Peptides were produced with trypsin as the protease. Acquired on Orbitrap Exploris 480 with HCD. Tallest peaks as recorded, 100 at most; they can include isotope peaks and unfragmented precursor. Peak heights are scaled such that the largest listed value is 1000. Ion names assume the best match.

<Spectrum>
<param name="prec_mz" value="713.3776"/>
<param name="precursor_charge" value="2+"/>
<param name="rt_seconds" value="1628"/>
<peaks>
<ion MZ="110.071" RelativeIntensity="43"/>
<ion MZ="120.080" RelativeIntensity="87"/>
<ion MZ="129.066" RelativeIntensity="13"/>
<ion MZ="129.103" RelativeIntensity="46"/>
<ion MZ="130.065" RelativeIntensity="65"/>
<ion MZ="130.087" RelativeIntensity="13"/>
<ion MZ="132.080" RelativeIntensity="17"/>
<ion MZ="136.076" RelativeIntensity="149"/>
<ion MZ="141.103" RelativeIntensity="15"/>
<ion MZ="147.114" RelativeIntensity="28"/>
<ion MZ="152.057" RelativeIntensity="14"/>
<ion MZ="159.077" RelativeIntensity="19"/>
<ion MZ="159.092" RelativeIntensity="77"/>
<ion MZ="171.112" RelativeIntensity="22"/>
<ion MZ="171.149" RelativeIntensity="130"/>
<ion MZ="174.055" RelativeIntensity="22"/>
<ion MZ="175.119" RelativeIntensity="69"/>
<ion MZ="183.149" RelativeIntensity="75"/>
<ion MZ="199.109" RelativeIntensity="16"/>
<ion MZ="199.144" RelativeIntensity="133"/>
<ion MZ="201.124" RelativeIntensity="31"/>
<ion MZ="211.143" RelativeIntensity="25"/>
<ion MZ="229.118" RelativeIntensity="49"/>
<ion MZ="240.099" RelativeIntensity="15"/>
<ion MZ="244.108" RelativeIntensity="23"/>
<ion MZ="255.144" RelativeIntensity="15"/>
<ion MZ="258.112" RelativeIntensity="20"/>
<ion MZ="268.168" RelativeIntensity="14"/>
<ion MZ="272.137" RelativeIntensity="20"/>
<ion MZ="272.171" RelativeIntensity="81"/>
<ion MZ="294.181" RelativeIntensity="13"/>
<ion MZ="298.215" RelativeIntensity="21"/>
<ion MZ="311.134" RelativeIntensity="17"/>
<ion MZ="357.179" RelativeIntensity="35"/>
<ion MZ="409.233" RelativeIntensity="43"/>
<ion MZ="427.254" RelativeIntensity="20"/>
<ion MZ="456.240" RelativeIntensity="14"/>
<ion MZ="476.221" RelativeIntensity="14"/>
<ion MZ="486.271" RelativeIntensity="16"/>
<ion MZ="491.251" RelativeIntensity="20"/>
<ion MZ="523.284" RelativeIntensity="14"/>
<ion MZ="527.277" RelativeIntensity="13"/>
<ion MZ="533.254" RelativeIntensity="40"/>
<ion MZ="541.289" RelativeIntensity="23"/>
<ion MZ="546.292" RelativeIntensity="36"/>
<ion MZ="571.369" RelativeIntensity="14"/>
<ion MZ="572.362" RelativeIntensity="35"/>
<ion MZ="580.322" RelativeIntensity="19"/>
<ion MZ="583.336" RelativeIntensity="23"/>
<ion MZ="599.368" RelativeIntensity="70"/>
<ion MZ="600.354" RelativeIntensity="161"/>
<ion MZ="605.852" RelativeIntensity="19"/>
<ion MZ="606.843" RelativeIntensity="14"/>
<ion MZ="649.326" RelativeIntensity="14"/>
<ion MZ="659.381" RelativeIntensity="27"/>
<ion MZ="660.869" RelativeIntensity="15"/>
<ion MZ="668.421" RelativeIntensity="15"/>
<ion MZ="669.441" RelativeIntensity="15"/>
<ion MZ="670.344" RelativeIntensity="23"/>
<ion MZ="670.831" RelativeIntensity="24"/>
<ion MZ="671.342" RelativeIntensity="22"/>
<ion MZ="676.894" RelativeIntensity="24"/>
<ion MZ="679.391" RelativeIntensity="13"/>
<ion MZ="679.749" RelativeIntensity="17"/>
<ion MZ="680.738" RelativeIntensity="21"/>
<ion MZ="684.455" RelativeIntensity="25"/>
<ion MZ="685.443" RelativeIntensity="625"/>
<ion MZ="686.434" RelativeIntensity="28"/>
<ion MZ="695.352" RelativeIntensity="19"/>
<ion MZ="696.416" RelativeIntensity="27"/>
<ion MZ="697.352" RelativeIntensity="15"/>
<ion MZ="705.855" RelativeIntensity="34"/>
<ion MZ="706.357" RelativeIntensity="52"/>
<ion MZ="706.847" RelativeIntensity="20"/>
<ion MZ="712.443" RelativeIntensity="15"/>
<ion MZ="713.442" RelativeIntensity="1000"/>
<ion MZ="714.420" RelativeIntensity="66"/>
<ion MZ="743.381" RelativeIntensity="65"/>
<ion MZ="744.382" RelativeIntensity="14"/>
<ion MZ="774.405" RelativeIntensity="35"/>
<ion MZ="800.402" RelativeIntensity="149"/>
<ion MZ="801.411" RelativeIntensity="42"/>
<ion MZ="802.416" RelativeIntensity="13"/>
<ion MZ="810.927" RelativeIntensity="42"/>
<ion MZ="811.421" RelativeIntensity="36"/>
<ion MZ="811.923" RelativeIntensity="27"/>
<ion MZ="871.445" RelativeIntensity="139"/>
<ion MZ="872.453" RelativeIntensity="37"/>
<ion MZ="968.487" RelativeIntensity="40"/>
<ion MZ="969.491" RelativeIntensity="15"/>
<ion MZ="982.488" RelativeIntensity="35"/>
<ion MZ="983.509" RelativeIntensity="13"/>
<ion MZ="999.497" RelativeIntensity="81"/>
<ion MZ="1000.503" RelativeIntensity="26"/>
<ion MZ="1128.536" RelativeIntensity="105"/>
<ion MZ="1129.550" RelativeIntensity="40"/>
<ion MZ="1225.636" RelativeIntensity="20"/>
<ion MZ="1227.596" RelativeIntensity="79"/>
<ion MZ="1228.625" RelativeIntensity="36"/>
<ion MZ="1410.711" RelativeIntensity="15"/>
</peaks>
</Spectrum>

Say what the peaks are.
y1	175.119
y3	476.221
y4	533.254
y6	743.381
y7	800.402
y8	871.445
y9	999.497
y10	1128.536
y11	1227.596
b2	199.144
b3	298.215
b4	427.254
y2-H2O	272.137
y9-NH3	982.488
y9-H2O++	491.251
a2	171.149
imm(W)	159.092
y6 isotope	744.382
y7 isotope	801.411
y7 2nd isotope	802.416
y8 isotope	872.453
y9 isotope	1000.503

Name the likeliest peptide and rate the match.
VVVEQAGPLGWDR, probability 99%

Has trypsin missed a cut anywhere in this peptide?
No missed sites.